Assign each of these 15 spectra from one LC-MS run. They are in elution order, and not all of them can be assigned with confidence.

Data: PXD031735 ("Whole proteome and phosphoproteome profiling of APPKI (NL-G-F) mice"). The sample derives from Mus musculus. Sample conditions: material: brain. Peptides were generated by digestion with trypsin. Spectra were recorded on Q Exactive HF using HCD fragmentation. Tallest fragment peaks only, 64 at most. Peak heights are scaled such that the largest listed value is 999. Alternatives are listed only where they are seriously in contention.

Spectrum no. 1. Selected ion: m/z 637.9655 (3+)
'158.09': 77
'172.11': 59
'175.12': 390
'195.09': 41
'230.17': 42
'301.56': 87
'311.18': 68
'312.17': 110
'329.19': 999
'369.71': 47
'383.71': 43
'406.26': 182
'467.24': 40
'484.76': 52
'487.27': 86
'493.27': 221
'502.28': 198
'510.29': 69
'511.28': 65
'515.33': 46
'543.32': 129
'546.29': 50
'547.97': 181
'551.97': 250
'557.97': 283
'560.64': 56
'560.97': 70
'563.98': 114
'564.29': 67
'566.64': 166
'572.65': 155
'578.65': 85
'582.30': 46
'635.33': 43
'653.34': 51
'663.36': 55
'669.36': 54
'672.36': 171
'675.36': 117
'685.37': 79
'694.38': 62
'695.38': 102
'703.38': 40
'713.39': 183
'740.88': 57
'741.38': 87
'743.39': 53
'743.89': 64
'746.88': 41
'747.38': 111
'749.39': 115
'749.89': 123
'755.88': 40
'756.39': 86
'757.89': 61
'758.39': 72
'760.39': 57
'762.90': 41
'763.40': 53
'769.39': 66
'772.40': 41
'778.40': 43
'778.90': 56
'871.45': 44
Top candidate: (+304.21)-THTS(+79.97)PPRAPSS(+79.97)PGR
Match confidence: medium
Lower-ranked matches: (+304.21)-THT(+79.97)SPPRAPSS(+79.97)PGR - very low
Matched peaks (first sequence): 175.12 is y1, 329.19 is y3, 406.26 is b1, 543.32 is b2, 158.09 is y1-NH3, 311.18 is y3-H2O, 312.17 is y3-NH3, 582.30 is y6-H3PO4, 653.34 is y7-H3PO4, 502.28 is y10-H3PO4^2, 713.39 is b4-H3PO4, 515.33 is a2

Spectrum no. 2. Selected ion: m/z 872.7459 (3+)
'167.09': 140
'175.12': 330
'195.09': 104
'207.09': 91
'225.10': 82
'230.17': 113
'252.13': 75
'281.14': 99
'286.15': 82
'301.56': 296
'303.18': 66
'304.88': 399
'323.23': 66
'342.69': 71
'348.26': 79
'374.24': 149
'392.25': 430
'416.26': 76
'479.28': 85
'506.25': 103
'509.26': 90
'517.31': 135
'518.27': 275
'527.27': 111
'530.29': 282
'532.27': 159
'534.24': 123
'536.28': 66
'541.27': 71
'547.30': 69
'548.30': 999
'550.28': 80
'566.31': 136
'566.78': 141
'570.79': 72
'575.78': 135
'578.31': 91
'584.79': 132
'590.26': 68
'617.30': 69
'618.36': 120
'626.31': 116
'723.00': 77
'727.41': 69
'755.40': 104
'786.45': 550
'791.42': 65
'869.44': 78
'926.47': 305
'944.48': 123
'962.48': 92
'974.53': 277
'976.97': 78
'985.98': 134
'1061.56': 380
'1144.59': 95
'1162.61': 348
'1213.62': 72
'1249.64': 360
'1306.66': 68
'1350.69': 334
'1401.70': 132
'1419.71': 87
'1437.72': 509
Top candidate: (+304.21)-SSS(+79.97)PGAGGGHSTSTSTSPATTLQR
Match confidence: fairly high
Lower-ranked matches: (+304.21)-SSSPGAGGGHS(+79.97)TSTSTSPATTLQR - very low
Calculated monoisotopic mass: 2615.2149 Da
Matched intensity: 58%
Residues whose order the peaks leave open: P4-H10, T16-S17, P18-A19
Matched peaks (first sequence): 175.12 is y1, 303.18 is y2, 416.26 is y3, 517.31 is y4, 618.36 is y5, 786.45 is y7, 974.53 is y9, 1061.56 is y10, 1162.61 is y11, 1249.64 is y12, 1350.69 is y13, 1437.72 is y14, 985.98 is y21^2, 392.25 is b1, 479.28 is b2, 590.26 is b10^2, 286.15 is y2-NH3, 1144.59 is y11-H2O, 1419.71 is y14-H2O, 976.97 is y21-H2O^2, 548.30 is b3-H3PO4, 944.48 is b9-H3PO4, 541.27 is b10-H3PO4^2, 584.79 is b11-H3PO4^2, 167.09 is internal-GH-CO, 195.09 is internal-GH, 207.09 is internal-HS-H2O, 225.10 is internal-HS

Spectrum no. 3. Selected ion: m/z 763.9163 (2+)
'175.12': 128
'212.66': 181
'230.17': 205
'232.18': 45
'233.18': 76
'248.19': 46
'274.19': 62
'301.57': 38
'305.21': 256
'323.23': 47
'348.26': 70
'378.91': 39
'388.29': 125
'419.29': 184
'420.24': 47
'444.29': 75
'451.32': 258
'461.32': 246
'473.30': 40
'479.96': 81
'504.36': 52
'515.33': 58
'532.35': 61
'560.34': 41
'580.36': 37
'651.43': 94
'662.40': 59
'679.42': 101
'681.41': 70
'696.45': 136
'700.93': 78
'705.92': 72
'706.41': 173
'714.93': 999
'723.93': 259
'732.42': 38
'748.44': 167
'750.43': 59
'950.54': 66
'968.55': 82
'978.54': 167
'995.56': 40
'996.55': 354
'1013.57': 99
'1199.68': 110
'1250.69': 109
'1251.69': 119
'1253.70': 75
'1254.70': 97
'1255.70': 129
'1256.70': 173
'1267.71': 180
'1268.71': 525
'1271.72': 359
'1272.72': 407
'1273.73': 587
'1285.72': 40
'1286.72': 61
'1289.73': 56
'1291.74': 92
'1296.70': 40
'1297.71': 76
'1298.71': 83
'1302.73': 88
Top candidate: (+304.21)-RAFS(+79.97)TEK(+304.21)
Match confidence: high
Calculated monoisotopic mass: 1525.8151 Da
Matched intensity: 31%
Residues whose order the peaks leave open: none
Matched peaks: 451.32 is y1, 580.36 is y2, 681.41 is y3, 461.32 is b1, 532.35 is b2, 679.42 is b3, 750.43 is y4-H3PO4, 968.55 is y6-H3PO4, 515.33 is b2-NH3, 662.40 is b3-NH3, 748.44 is b4-H3PO4, 978.54 is b6-H3PO4, 504.36 is a2, 651.43 is a3, 714.93 is precursor-H3PO4^2, 305.21 is whole tag

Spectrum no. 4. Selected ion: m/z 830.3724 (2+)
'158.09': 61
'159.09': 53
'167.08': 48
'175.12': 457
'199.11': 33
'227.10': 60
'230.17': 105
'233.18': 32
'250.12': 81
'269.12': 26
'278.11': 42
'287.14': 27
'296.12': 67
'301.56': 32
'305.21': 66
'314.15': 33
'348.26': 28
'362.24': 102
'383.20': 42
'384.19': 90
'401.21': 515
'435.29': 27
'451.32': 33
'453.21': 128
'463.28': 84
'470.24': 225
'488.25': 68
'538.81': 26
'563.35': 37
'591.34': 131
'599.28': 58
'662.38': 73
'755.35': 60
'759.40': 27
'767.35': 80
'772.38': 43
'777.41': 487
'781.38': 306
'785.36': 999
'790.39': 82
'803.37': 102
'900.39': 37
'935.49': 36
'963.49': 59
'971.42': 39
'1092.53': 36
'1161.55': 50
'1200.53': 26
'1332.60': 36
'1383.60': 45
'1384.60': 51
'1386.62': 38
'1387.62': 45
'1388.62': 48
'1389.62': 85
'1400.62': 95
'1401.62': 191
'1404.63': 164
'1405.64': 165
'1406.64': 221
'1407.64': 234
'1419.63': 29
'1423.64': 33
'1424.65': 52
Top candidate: (+304.21)-GTQADWES(+79.97)PER
Match confidence: high
Calculated monoisotopic mass: 1658.7262 Da
Matched intensity: 62%
Residues whose order the peaks leave open: P9-E10
Matched peaks: 175.12 is y1, 401.21 is y3, 362.24 is b1, 463.28 is b2, 591.34 is b3, 662.38 is b4, 777.41 is b5, 963.49 is b6, 1092.53 is b7, 158.09 is y1-NH3, 287.14 is y2-NH3, 383.20 is y3-H2O, 384.19 is y3-NH3, 470.24 is y4-H3PO4, 599.28 is y5-H3PO4, 785.36 is y6-H3PO4, 900.39 is y7-H3PO4, 971.42 is y8-H3PO4, 1200.53 is y10-H3PO4, 759.40 is b5-H2O, 1161.55 is b8-H3PO4, 435.29 is a2, 563.35 is a3, 935.49 is a6, 781.38 is precursor-H3PO4^2, 199.11 is internal-PE-CO, 227.10 is internal-PE, 159.09 is W immonium, 305.21 is whole tag

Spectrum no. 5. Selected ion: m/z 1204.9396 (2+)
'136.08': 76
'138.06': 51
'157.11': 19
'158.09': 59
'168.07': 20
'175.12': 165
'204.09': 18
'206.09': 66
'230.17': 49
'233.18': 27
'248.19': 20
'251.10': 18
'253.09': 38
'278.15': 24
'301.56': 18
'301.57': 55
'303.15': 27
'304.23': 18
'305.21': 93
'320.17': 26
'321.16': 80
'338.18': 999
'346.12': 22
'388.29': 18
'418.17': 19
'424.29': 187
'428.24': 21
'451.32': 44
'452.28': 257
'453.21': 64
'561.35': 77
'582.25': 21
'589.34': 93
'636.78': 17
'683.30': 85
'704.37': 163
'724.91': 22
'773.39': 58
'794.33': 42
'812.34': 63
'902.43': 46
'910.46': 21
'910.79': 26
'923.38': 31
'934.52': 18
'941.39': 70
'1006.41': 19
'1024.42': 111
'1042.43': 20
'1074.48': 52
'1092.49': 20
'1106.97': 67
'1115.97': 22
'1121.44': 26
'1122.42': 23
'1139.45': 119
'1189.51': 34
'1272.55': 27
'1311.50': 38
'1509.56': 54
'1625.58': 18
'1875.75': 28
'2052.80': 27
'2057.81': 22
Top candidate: (+304.21)-FHDS(+79.97)EGDDT(+79.97)EETEDYR
Match confidence: high
Calculated monoisotopic mass: 2407.8691 Da
Matched intensity: 76%
Residues whose order the peaks leave open: S4-T9
Matched peaks: 175.12 is y1, 338.18 is y2, 453.21 is y3, 582.25 is y4, 683.30 is y5, 812.34 is y6, 941.39 is y7, 452.28 is b1, 589.34 is b2, 704.37 is b3, 157.11 is y1-H2O, 158.09 is y1-NH3, 320.17 is y2-H2O, 321.16 is y2-NH3, 794.33 is y6-H2O, 923.38 is y7-H2O, 1024.42 is y8-H3PO4, 1139.45 is y9-H3PO4, 1311.50 is y11-H3PO4, 773.39 is b4-H3PO4, 902.43 is b5-H3PO4, 1074.48 is b7-H3PO4, 1189.51 is b8-H3PO4, 424.29 is a1, 561.35 is a2, 253.09 is internal-HD, 346.12 is internal-TED, 136.08 is Y immonium, 305.21 is whole tag

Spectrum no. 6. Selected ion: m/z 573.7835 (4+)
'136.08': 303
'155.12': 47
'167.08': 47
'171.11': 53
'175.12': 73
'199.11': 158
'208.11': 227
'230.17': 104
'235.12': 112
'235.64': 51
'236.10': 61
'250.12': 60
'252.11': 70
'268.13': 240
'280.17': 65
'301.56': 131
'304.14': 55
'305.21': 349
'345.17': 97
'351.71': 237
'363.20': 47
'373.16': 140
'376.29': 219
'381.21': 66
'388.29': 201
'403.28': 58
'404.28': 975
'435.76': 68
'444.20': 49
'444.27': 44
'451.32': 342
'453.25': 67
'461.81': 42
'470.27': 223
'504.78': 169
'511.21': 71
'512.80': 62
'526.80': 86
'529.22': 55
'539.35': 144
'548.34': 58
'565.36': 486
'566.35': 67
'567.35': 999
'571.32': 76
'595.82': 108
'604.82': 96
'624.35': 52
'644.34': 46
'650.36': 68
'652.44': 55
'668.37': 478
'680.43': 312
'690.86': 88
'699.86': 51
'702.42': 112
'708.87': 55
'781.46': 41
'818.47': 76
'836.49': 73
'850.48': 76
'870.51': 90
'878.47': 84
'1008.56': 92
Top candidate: (+304.21)-VYISS(+79.97)PHSS(+79.97)PAHNK(+304.21)
Match confidence: low
Lower-ranked matches: (+304.21)-VYISSPHS(+79.97)S(+79.97)PAHNK(+304.21) - very low; (+304.21)-VYIS(+79.97)SPHSS(+79.97)PAHNK(+304.21) - very low
Matched peaks (first sequence): 451.32 is y1, 565.36 is y2, 702.42 is y3, 351.71 is y3^2, 870.51 is y5, 435.76 is y5^2, 404.28 is b1, 567.35 is b2, 680.43 is b3, 548.34 is y2-NH3, 470.27 is y6-H3PO4^2, 836.49 is b5-H3PO4, 376.29 is a1, 539.35 is a2, 652.44 is a3, 235.12 is internal-PH, 252.11 is internal-HN, 136.08 is Y immonium, 305.21 is whole tag

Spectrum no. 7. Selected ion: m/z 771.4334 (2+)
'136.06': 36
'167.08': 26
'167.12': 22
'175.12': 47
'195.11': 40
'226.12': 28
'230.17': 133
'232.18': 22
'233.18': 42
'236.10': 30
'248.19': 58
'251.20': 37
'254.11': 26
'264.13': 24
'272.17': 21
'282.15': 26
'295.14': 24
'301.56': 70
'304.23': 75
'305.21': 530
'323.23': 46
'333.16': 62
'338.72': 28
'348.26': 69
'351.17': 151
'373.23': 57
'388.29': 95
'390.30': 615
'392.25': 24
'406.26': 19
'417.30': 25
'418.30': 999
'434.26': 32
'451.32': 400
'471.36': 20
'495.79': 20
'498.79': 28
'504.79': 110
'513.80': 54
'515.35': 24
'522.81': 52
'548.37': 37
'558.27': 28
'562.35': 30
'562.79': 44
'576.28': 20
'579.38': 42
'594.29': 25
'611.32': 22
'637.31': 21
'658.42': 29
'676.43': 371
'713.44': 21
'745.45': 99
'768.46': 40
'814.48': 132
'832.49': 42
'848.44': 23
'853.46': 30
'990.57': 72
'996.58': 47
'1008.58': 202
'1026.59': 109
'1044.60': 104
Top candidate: (+304.21)-LPPSS(+79.97)PQK(+304.21)
Match confidence: high
Calculated monoisotopic mass: 1540.8511 Da
Matched intensity: 62%
Residues whose order the peaks leave open: P3-S5
Matched peaks: 451.32 is y1, 579.38 is y2, 676.43 is y3, 562.79 is y7^2, 418.30 is b1, 515.35 is b2, 562.35 is y2-NH3, 658.42 is y3-H2O, 745.45 is y4-H3PO4, 373.23 is y4-H3PO4^2, 832.49 is y5-H3PO4, 1026.59 is y7-H3PO4, 513.80 is y7-H3PO4^2, 768.46 is b5-H3PO4, 390.30 is a1, 167.12 is internal-PP-CO, 195.11 is internal-PP, 226.12 is internal-PQ, 264.13 is internal-PPS-H2O, 282.15 is internal-PPS, 305.21 is whole tag

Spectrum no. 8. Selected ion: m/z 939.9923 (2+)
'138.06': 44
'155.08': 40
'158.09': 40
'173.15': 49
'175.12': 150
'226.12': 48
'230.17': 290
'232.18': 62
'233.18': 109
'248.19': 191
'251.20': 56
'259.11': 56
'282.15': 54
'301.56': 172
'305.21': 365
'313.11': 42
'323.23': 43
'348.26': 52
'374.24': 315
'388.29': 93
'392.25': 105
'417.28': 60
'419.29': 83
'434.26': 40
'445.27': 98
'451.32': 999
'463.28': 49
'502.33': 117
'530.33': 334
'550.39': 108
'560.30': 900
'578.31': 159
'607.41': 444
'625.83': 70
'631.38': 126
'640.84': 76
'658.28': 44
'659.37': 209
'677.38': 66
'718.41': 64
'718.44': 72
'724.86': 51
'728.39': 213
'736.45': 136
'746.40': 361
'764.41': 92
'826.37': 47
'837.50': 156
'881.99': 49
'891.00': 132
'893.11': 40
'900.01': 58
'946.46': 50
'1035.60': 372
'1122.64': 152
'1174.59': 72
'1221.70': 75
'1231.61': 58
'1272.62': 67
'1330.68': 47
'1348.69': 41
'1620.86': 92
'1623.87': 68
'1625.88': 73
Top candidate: (+304.21)-S(+79.97)ADVSPTTEGVK(+304.21)
Match confidence: high
Calculated monoisotopic mass: 1877.9633 Da
Matched intensity: 54%
Residues whose order the peaks leave open: S1-D3, P6-T7
Matched peaks: 451.32 is y1, 550.39 is y2, 607.41 is y3, 736.45 is y4, 837.50 is y5, 1035.60 is y7, 1122.64 is y8, 1221.70 is y9, 658.28 is b3, 718.44 is y4-H2O, 445.27 is b2-H3PO4, 560.30 is b3-H3PO4, 659.37 is b4-H3PO4, 746.40 is b5-H3PO4, 826.37 is b5-H2O, 1174.59 is b9-H3PO4, 1231.61 is b10-H3PO4, 1330.68 is b11-H3PO4, 891.00 is precursor-H3PO4^2, 305.21 is whole tag

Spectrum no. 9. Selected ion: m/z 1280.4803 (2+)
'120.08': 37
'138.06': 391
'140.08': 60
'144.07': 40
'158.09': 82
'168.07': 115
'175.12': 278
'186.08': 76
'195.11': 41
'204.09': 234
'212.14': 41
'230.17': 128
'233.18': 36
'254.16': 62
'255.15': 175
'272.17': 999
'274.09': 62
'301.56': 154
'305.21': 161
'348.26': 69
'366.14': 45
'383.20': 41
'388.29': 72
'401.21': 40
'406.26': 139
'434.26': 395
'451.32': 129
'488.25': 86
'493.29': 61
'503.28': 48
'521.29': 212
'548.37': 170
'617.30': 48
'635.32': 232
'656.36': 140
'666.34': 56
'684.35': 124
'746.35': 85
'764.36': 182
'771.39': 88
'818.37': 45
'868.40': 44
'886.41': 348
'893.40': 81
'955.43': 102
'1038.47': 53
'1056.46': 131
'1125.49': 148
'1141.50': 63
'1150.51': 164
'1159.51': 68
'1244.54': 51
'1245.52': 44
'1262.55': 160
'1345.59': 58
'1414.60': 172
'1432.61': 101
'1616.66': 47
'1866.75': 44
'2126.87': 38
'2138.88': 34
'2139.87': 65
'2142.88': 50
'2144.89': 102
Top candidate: (+304.21)-ESYSDS(+79.97)M(+15.99)HS(+79.97)YEEFSEPR
Match confidence: high
Calculated monoisotopic mass: 2558.9511 Da
Matched intensity: 61%
Residues whose order the peaks leave open: S6-S9
Matched peaks: 175.12 is y1, 272.17 is y2, 401.21 is y3, 488.25 is y4, 635.32 is y5, 764.36 is y6, 893.40 is y7, 1056.46 is y8, 434.26 is b1, 521.29 is b2, 684.35 is b3, 771.39 is b4, 886.41 is b5, 158.09 is y1-NH3, 254.16 is y2-H2O, 255.15 is y2-NH3, 383.20 is y3-H2O, 617.30 is y5-H2O, 746.35 is y6-H2O, 1125.49 is y9-H3PO4, 1262.55 is y10-H3PO4, 503.28 is b2-H2O, 666.34 is b3-H2O, 868.40 is b5-H2O, 955.43 is b6-H3PO4, 406.26 is a1, 493.29 is a2, 656.36 is a3, 120.08 is F immonium, 305.21 is whole tag

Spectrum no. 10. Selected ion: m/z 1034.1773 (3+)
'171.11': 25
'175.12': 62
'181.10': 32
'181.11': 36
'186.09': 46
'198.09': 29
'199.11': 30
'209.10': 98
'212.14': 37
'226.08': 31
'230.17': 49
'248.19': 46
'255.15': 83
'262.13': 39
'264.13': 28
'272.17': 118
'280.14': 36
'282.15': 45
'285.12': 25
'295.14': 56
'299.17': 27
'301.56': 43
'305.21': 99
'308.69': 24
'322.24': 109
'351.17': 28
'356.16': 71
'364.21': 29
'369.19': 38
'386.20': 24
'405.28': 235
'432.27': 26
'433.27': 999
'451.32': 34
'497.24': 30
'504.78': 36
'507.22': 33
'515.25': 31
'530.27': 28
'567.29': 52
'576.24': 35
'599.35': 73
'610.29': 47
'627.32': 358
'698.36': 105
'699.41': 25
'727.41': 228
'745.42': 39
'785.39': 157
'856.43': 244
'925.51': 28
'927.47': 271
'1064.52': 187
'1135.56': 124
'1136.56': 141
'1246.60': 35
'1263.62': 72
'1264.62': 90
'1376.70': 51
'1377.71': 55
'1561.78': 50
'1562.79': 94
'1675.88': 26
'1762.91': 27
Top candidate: (+304.21)-QPS(+79.97)QPTTSQSLGQLQAHAASAPGSNPR
Match confidence: very low
Lower-ranked matches: (+304.21)-QPSQPT(+79.97)TSQSLGQLQAHAASAPGSNPR - very low; (+304.21)-QPSQPTTS(+79.97)QSLGQLQAHAASAPGSNPR - very low; (+304.21)-QPSQPTT(+79.97)SQSLGQLQAHAASAPGSNPR - very low
Matched peaks (first sequence): 175.12 is y1, 272.17 is y2, 530.27 is y5, 627.32 is y6, 698.36 is y7, 785.39 is y8, 856.43 is y9, 927.47 is y10, 1064.52 is y11, 1135.56 is y12, 1263.62 is y13, 1376.70 is y14, 1561.78 is y16, 433.27 is b1, 255.15 is y2-NH3, 369.19 is y3-NH3, 610.29 is y6-NH3, 1246.60 is y13-NH3, 599.35 is b3-H3PO4, 727.41 is b4-H3PO4, 925.51 is b6-H3PO4, 405.28 is a1, 171.11 is internal-LG, 181.10 is internal-PT-H2O, 181.11 is internal-AH-CO, 186.09 is internal-GQ, 199.11 is internal-PT, 209.10 is internal-AH, 280.14 is internal-AHA, 299.17 is internal-LGQ, 356.16 is internal-PGSN, 386.20 is internal-QSLG, 515.25 is internal-PTTSQ, 305.21 is whole tag, 1136.56 is y12 iso1, 1264.62 is y13 iso1, 1377.71 is y14 iso1

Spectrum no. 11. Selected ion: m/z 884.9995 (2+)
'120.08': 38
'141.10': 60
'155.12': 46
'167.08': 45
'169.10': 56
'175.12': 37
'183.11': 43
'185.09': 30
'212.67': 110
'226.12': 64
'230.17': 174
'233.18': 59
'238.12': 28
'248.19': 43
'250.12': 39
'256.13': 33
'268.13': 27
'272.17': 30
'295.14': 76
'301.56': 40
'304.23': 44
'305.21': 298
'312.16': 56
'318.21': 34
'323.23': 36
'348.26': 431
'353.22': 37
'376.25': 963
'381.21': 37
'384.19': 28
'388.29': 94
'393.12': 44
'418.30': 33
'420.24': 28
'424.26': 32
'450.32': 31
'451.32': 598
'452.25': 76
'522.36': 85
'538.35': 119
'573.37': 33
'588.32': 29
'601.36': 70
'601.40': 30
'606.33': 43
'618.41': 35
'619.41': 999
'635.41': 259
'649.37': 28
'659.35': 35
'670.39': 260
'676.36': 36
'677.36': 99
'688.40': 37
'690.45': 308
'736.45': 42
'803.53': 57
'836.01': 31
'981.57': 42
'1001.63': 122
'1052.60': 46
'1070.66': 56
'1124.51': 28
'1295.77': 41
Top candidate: (+304.21)-APQS(+79.97)PTLAPAK(+304.21)
Match confidence: high
Calculated monoisotopic mass: 1767.9781 Da
Matched intensity: 68%
Residues whose order the peaks leave open: P2-Q3, P5-T6
Matched peaks: 451.32 is y1, 522.36 is y2, 619.41 is y3, 690.45 is y4, 803.53 is y5, 1001.63 is y7, 376.25 is b1, 601.36 is b3, 601.40 is y3-H2O, 1070.66 is y8-H3PO4, 1295.77 is y10-H3PO4, 670.39 is b4-H3PO4, 981.57 is b7-H3PO4, 1052.60 is b8-H3PO4, 348.26 is a1, 573.37 is a3, 836.01 is precursor-H3PO4^2, 141.10 is internal-AP-CO, 169.10 is internal-AP, 226.12 is internal-PQ, 353.22 is internal-LAPA, 393.12 is internal-PQS(+79.97), 305.21 is whole tag

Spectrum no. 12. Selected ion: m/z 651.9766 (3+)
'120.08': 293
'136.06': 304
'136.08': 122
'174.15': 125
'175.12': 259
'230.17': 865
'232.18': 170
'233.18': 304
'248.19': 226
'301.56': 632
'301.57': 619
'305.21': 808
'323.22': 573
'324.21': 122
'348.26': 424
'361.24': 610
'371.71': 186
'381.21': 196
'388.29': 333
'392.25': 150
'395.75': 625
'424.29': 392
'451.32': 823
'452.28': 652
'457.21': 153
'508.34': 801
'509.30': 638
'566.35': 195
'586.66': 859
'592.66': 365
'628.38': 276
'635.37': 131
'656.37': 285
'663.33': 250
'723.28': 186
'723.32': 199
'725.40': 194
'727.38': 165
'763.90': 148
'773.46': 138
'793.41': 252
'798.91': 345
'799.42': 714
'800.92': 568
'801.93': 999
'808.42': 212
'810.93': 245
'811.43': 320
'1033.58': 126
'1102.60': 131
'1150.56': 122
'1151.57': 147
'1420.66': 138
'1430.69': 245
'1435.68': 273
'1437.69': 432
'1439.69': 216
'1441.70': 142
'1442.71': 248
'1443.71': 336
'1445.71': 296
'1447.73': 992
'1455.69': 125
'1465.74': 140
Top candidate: (+304.21)-FGFS(+79.97)QDS(+79.97)GRGK(+304.21)
Match confidence: high
Calculated monoisotopic mass: 1952.9044 Da
Matched intensity: 29%
Residues whose order the peaks leave open: S4-S7, G8-R9
Matched peaks: 451.32 is y1, 508.34 is y2, 361.24 is y4^2, 452.28 is b1, 509.30 is b2, 656.37 is b3, 324.21 is y3-NH3^2, 395.75 is y5-H3PO4^2, 1033.58 is y7-H3PO4, 725.40 is b4-H3PO4, 424.29 is a1, 628.38 is a3, 120.08 is F immonium, 305.21 is whole tag

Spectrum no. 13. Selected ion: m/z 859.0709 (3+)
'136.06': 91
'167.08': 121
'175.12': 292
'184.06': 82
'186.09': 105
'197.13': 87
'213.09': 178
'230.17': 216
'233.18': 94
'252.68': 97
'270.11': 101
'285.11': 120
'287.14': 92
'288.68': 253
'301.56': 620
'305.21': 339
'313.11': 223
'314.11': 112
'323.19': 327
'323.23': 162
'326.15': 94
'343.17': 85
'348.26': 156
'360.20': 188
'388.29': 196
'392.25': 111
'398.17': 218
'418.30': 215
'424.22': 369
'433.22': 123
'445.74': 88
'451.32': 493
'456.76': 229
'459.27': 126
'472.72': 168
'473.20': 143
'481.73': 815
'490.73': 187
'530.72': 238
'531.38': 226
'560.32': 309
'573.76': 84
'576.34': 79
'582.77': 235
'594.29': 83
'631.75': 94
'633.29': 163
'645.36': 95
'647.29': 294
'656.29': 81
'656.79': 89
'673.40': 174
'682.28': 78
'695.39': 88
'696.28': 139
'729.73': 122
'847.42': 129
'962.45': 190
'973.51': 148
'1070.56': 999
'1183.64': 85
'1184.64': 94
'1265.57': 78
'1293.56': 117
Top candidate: (+304.21)-LLHEDLDES(+79.97)DDDVDEK(+304.21)
Match confidence: fairly high
Calculated monoisotopic mass: 2574.1871 Da
Matched intensity: 14%
Residues whose order the peaks leave open: H3-D5, L6-V13, D14-E15
Matched peaks: 451.32 is y1, 695.39 is y3, 682.28 is y14^3, 418.30 is b1, 531.38 is b2, 456.76 is b5^2, 305.21 is whole tag

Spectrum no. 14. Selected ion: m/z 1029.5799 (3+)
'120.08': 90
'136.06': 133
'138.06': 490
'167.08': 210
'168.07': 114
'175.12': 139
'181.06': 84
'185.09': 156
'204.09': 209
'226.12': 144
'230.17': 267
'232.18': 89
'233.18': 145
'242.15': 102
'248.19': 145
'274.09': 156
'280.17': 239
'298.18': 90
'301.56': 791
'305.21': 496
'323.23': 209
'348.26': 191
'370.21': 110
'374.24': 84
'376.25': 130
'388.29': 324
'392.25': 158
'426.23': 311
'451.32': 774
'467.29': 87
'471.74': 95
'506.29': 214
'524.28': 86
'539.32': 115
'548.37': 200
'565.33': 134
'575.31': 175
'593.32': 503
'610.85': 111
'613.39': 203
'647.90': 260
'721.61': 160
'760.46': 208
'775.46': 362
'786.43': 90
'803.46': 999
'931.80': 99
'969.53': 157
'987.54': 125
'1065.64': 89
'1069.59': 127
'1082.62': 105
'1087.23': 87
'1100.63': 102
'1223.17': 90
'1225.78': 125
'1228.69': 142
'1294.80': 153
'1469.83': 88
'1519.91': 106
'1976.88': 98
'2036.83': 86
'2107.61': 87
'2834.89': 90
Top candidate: (+304.21)-SNSPLPSIQLQPQS(+79.97)PSASK(+304.21)K(+304.21)
Match confidence: high
Calculated monoisotopic mass: 3085.6995 Da
Matched intensity: 52%
Residues whose order the peaks leave open: P4-L5, P6-S7, L10-Q11, P12-S14, P15-K19
Matched peaks: 451.32 is y1, 1225.78 is y6, 613.39 is y6^2, 392.25 is b1, 506.29 is b2, 593.32 is b3, 803.46 is b5, 987.54 is b7, 1100.63 is b8, 1228.69 is b9, 1469.83 is b11, 1294.80 is y7-H3PO4, 647.90 is y7-H3PO4^2, 1519.91 is y9-H3PO4, 760.46 is y9-H3PO4^2, 575.31 is b3-H2O, 786.43 is b5-NH3, 969.53 is b7-H2O, 1082.62 is b8-H2O, 565.33 is a3, 775.46 is a5, 280.17 is internal-SPL-H2O, 298.18 is internal-SPL, 370.21 is internal-QLQ, 426.23 is internal-PSIQ, 539.32 is internal-PSIQL, 305.21 is whole tag

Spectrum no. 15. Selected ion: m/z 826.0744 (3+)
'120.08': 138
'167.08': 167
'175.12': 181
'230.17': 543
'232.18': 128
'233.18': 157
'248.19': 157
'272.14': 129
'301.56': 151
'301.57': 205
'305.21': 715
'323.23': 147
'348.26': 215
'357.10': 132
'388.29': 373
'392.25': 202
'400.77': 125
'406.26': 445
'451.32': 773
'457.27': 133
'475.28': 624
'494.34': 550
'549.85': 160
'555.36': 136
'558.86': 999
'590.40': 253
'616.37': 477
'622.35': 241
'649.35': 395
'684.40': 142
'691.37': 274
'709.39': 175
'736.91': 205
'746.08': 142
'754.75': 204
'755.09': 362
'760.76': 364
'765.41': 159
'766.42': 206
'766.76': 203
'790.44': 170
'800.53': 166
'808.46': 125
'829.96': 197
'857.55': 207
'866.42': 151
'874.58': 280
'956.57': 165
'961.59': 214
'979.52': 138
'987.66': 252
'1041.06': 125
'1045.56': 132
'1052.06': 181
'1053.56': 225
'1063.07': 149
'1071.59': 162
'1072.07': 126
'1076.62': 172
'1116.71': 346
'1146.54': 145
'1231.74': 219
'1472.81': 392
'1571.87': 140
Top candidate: (+304.21)-TS(+79.97)FSVGS(+79.97)DDELGPIRK(+304.21)
Match confidence: fairly high
Lower-ranked matches: (+304.21)-TSFS(+79.97)VGS(+79.97)DDELGPIRK(+304.21) - very low
Calculated monoisotopic mass: 2475.1945 Da
Matched intensity: 51%
Residues whose order the peaks leave open: S2-D8, G12-R15
Matched peaks (first sequence): 451.32 is y1, 874.58 is y5, 987.66 is y6, 494.34 is y6^2, 1116.71 is y7, 558.86 is y7^2, 1231.74 is y8, 616.37 is y8^2, 406.26 is b1, 590.40 is y2-NH3, 800.53 is y4-NH3, 400.77 is y4-NH3^2, 857.55 is y5-NH3, 549.85 is y7-H2O^2, 1472.81 is y11-H3PO4, 736.91 is y11-H3PO4^2, 1571.87 is y12-H3PO4, 829.96 is y13-H3PO4^2, 475.28 is b2-H3PO4, 622.35 is b3-H3PO4, 709.39 is b4-H3PO4, 808.46 is b5-H3PO4, 120.08 is F immonium, 305.21 is whole tag